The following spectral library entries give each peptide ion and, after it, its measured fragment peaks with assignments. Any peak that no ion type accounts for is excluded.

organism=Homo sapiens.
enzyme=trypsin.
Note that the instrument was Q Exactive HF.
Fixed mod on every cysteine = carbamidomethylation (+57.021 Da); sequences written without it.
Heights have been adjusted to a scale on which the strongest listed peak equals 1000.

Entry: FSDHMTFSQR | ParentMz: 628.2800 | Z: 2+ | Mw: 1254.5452
n	Ion m/z	abundance	assignment
1	110.072	717	immonium H
2	120.081	490	immonium F
3	175.119	409	y1
4	207.112	65	a2
5	225.098	102	internal-DH-28
6	253.093	219	internal-DH
7	269.108	80	internal-HM
8	340.127	80	internal-SDH
9	390.207	106	y3
10	453.716	372	y7^2
11	459.199	294	a4
12	487.194	204	b4
13	537.280	250	y4
14	554.750	185	y9^2
15	618.235	86	b5
16	619.273	80	precursor-18^2
17	638.326	1000	y5
18	701.270	54	b6-18
19	769.367	875	y6
20	906.419	194	y7
Assignment confidence: 99%

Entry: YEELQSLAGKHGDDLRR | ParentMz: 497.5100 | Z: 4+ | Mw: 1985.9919
n	Ion m/z	abundance	assignment
1	101.071	45	immonium Q
2	102.055	34	immonium E
3	110.072	95	immonium H
4	112.087	30	immonium R-17
5	136.076	1000	immonium Y
6	173.128	32	internal-SL-28
7	175.119	211	y1
8	201.123	30	internal-SL
9	222.655	231	y3^2
10	231.098	29	internal-EE-28
11	259.092	39	internal-EE
12	265.118	370	a2
13	293.113	107	b2
14	329.184	31	internal-LQS
15	422.155	38	b3
16	434.722	122	y7^2
17	444.302	33	y3
18	527.281	172	y9^2
19	559.336	27	y4
20	562.802	335	y10^2
21	619.337	132	y11^2
22	662.861	333	y12^2
23	717.876	28	y13-18^2
24	718.379	160	y13-17^2
25	726.887	56	y13^2
Assignment confidence: 90%

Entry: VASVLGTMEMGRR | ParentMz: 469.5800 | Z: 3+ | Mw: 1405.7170
n	Ion m/z	abundance	assignment
1	143.118	616	a2
2	159.113	331	internal-SV-28
3	171.112	381	b2
4	175.119	376	y1
5	187.108	217	internal-SV
6	240.135	336	b3-18
7	258.145	61	b3
8	260.144	51	y4^2
9	440.714	58	y7^2
10	525.765	568	y9^2
11	575.297	170	y10^2
12	618.813	1000	y11^2
13	645.319	100	y12-18^2
14	654.330	657	y12^2
15	920.407	173	y8-17
16	937.438	73	y8
17	1033.485	80	y9-17
Assignment confidence: 99%

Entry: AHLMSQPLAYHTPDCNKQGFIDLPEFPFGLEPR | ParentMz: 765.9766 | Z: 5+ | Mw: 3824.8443
n	Ion m/z	abundance	assignment
1	110.071	155	immonium H
2	120.081	1000	immonium F
3	136.076	31	immonium Y
4	175.119	27	y1
5	181.108	120	a2
6	199.108	137	internal-TP
7	209.103	719	b2
8	217.133	299	internal-FP-28
9	227.102	382	internal-PE
10	245.129	153	internal-FP
11	255.145	96	y2-17
12	272.171	465	y2
13	282.180	23	internal-PLA
14	302.150	34	internal-PFG
15	322.187	480	b3
16	333.154	24	internal-QGF
17	374.170	100	internal-PEF
18	401.214	75	y3
19	408.224	608	y7^2
20	433.208	34	internal-GFID
21	453.226	85	b4
22	481.758	101	y8^2
23	514.297	36	y4
24	522.245	21	b5-18
25	540.255	22	b5
26	544.272	33	internal-PFGLE
27	571.319	552	y5
28	585.804	21	y10-18^2
29	594.805	26	y10^2
30	595.307	33	y10^2 isotope
31	650.305	42	b6-18
32	668.314	112	b6
33	675.837	82	b12^2
34	683.350	22	internal-PLAYHT
35	718.388	436	y6
36	815.440	997	y7
37	842.393	116	b22^3
38	880.091	38	b23^3
39	918.904	27	b16^2
40	949.485	65	b9
41	962.505	142	y8
42	1046.974	24	b18^2
Assignment confidence: 99%